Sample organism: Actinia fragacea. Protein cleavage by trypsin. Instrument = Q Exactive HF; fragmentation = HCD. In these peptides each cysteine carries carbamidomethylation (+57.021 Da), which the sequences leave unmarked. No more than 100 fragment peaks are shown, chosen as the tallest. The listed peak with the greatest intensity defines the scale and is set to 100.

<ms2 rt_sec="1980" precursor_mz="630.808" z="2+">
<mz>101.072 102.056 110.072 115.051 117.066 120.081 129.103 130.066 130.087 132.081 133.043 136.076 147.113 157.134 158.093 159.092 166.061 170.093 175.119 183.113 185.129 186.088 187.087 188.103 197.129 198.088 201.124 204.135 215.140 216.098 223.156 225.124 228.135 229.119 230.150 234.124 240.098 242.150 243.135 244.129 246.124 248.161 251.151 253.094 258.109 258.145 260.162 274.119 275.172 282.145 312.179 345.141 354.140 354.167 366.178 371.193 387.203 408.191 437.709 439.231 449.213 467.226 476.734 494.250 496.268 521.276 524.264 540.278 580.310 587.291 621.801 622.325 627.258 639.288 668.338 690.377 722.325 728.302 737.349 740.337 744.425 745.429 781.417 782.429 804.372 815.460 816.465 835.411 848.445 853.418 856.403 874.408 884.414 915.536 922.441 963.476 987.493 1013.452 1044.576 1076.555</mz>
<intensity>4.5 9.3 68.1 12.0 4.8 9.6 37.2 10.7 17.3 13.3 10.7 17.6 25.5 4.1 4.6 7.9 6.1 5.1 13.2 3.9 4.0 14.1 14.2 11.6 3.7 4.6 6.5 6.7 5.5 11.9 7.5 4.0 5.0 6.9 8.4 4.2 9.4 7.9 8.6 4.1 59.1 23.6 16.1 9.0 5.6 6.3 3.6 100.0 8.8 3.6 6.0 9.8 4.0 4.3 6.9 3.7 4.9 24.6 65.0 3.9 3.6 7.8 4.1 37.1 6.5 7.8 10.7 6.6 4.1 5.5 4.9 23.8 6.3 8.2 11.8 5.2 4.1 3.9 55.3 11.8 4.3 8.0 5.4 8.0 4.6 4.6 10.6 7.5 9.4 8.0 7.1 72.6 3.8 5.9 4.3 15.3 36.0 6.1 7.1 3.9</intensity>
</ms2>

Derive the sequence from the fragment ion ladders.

Precursor (2+) at m/z 630.808: neutral mass 1259.601 Da.

y series, C-terminal end first, starting from the mass of water plus a proton (19.018):
y1 147.113: +128.095 = K
y2 248.161: +101.048 = T
y3 408.191: +160.030 = C(+57.02)
y4 521.276: +113.085 = L/I
y5 622.325: +101.049 = T
y6 737.349: +115.024 = D
y7 874.408: +137.059 = H
y8 987.493: +113.085 = L/I
End of the y ladder to MH+: 273.12 = perhaps C(+57.02) + L/I, or S + W (order unknown)

For the b series, read from the N-terminus and start from a proton (1.007):
b2 274.119: +273.112 = perhaps C(+57.02) + L/I, or S + W (order unknown)
b3 387.203: +113.084 = L/I
b4 524.264: +137.061 = H
b5 639.288: +115.024 = D
b6 740.337: +101.049 = T
b7 853.418: +113.081 = L/I
b8 1013.452: +160.034 = C(+57.02)
(MH+ - H2O) less the final b ion: 229.15 = perhaps K + T (order unknown)

Sequence with mass gaps: (273.112 Da)LHDTLCTK. Any L could be I.

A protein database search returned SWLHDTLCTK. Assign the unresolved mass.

SW accounts for the 273.112 gap (calc. 273.111).
Total: 1259.597 Da calculated, 1259.601 Da from the precursor.

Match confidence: 99%
Identified fragments: 110.072 imm H, 129.103 y(1)-H2O+, 130.087 y(1)-NH3+, 133.043 imm C(cam), 147.113 y(1)+, 159.092 imm W, 197.129 internal-TL-H2O, 215.140 internal-TL, 223.156 internal-LH-CO, 230.150 y(2)-H2O+, 246.124 a(2)+, 248.161 y(2)+, 251.151 internal-LH, 253.094 internal-HD, 274.119 b(2)+, 354.140 internal-HDT, 366.178 internal-LHD, 387.203 b(3)+, 408.191 y(3)+, 437.709 y(7)++, 467.226 internal-LHDT, 494.250 y(8)++, 496.268 a(4)+, 521.276 y(4)+, 524.264 b(4)+, 587.291 y(9)++, 621.801 prec-H2O++, 622.325 y(5)+, 639.288 b(5)+, 722.325 b(6)-H2O+, 737.349 y(6)+, 740.337 b(6)+, 835.411 b(7)-H2O+, 853.418 b(7)+, 856.403 y(7)-H2O+, 874.408 y(7)+, 987.493 y(8)+, 1013.452 b(8)+
Probably mixed in: ANIDGTSVSLER [z=2] - 175.119 y(1)+, 186.088 b(2)+, 690.377 y(6)+, 848.445 y(8)+, 963.476 y(9)+, 1076.555 y(10)+